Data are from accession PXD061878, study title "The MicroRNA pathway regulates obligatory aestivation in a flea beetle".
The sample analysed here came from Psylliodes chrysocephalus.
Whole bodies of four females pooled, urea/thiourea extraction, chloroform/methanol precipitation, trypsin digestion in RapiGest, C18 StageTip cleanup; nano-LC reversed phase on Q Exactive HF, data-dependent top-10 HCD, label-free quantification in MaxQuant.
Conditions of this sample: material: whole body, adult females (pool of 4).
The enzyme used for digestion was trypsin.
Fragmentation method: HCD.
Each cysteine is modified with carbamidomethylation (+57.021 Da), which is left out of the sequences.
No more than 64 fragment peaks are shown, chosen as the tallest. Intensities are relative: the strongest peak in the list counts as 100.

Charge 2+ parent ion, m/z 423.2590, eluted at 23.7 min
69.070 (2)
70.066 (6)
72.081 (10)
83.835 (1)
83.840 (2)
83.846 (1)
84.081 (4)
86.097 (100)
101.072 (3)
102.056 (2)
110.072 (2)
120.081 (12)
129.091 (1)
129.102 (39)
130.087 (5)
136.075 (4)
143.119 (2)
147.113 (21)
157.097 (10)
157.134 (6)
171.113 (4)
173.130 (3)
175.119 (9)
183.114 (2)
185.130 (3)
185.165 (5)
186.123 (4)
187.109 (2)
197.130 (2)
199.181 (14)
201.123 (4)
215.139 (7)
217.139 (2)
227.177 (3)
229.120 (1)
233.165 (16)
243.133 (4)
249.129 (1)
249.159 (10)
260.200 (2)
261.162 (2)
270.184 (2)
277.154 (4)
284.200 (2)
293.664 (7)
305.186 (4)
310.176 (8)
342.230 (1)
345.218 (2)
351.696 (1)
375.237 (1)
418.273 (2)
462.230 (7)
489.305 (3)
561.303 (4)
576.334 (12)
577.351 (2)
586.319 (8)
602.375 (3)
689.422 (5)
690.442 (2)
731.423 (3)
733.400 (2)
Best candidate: GVISAIGTK (99%)
Elemental formula: C37H68N10O12
Calculated monoisotopic mass: 844.5018 Da
Matched intensity: 57%
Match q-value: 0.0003
Species: Psylliodes chrysocephalus
Precursor neutral mass: 844.503 Da
Identified fragments: 86.097 imm(L/I) | 129.102 a(2)+ | 147.113 y(1)+ | 576.334 y(6)+ | 157.097 b(2)+ | 72.081 imm(V) | 157.134 int AI-CO | 130.087 y(1)-NH3+ | 689.422 y(7)+ | 201.123 y(4)-NH3++ | 84.081 imm(K-NH3) | 171.113 int IG | 305.186 y(3)+ | 489.305 y(5)+ | 185.130 int AI | 143.119 int IG-CO | 345.218 y(7)++ | 418.273 y(4)+ | 270.184 b(3)+